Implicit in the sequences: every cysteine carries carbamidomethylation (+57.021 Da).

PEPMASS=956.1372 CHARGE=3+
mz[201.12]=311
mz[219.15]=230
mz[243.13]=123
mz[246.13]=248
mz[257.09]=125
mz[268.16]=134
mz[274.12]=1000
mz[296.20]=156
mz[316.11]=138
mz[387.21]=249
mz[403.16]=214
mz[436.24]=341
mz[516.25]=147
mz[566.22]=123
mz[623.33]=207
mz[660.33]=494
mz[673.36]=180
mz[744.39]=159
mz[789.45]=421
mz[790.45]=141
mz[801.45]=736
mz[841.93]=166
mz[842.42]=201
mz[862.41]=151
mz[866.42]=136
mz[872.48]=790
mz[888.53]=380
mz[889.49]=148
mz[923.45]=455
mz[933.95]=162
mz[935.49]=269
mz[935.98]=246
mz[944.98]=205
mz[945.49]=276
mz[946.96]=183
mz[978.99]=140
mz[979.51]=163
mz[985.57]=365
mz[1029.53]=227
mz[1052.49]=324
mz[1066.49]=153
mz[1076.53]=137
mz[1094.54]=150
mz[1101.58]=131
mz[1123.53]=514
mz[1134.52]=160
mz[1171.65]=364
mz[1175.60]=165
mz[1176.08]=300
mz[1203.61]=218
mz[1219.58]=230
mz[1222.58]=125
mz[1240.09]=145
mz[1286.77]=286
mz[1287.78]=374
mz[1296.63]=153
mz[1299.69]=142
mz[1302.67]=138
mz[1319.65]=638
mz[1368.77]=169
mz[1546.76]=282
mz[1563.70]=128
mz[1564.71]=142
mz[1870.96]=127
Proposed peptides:
1. ICIEYETSPDASSLQWIAPEATAGKK with an M+1 precursor	probable
Modified residues: only the fixed ones; Monoisotopic mass: 2864.3902 Da; From protein: Peptidase M1 leukotriene A4 hydrolase/aminopeptidase C-terminal domain-containing protein (PSYICH_LOCUS8474, A0A9P0GG77); Protein's organism: Psylliodes chrysocephalus
Interpreted peaks: 801.45 (y8), 872.48 (y9), 985.57 (y10), 1171.65 (y11), 935.49 (y18^2+), 1029.53 (y20^2+), 274.12 (b2), 387.21 (b3), 516.25 (b4), 246.13 (a2), 403.16 (int(CIE))

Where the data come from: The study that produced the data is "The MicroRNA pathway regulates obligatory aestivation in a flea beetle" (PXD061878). Biological source: Psylliodes chrysocephalus. Experimental condition: material: whole body, adult females (pool of 4). Digestion protease: trypsin. Instrument: Q Exactive, HCD.